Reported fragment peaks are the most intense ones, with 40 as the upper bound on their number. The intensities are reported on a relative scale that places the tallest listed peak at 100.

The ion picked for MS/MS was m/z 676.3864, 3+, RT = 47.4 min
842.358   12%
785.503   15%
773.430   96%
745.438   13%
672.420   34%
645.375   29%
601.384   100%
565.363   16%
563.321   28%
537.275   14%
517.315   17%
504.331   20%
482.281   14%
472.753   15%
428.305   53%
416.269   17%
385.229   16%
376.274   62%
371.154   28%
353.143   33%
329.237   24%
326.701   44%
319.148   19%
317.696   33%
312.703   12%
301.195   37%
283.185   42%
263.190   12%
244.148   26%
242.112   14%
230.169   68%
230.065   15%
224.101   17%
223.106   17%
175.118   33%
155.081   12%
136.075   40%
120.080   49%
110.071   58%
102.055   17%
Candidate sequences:
1. (+229.16)-SVTQQPGSEVIAPQK(+229.16): 99%
Modifications: a TMT 6/10/11-plex tag on the N-terminus and a TMT 6/10/11-plex tag on K15; Chemical formula: C83[13C]8H153N21[15N]2O28; Monoisotopic mass: 2026.1464 Da; Error: -4.5 ppm; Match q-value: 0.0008; Organism: Mus musculus; Observed mass: 2026.137 Da
Annotation:
102.06: imm. E
224.10: internal PGS-H2O
230.17: intact tag
242.11: internal PGS
301.20: y3 2+
371.15: internal PGSE
376.27: y1
416.27: b2
504.33: y2
517.32: b3
601.38: y3
645.38: b4
672.42: y4
745.44: a5
773.43: b5
785.50: y5

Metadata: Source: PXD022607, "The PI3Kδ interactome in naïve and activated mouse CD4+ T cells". The analysed material came from Mus musculus. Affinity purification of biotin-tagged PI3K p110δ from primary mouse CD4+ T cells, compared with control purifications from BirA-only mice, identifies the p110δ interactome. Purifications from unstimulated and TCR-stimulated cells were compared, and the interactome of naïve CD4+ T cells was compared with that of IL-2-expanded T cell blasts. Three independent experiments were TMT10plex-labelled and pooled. The sample: material: CD4+ T cell blasts; extract: streptavidin affinity purification; mixed: p110δ-AviTag vs control pull-down, unstimulated vs TCR-stimulated. Enzyme: trypsin. Data were collected with HCD fragmentation on Q Exactive Plus.